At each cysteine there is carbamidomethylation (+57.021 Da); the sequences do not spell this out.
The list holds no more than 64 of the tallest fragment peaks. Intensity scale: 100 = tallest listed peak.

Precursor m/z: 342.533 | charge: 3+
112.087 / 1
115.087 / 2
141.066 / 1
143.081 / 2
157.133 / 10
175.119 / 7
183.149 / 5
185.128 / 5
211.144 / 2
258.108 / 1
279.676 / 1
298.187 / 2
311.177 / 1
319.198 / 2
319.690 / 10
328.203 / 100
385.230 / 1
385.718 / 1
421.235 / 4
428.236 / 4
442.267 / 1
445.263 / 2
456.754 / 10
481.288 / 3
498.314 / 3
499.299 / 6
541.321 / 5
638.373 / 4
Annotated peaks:
112.087 imm R-NH3
115.087 int. AA-CO
143.081 int. AA
157.133 a2
175.119 y1
183.149 int. PL-CO
185.128 b2
211.144 int. PL
258.108 int. AAD
279.676 y4++
319.690 y5-NH3++
328.203 y5++
385.718 y6++
421.235 y7++
428.236 y3-NH3
445.263 y3
456.754 y8++
481.288 int. PLNR
541.321 y4-NH3
638.373 y5-NH3
Rank 1: LAADPLNRR - 0.99
PTMs: none
Chemical formula: C43H76N16O13
Monoisotopic mass: 1024.5778 Da
Share of listed intensity explained: 91%
Protein's organism: Homo sapiens
Observed mass: 1024.577 Da
Order not fixed by the main ion series: N7-R8

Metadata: Source species: Homo sapiens. Peptides were fragmented with HCD.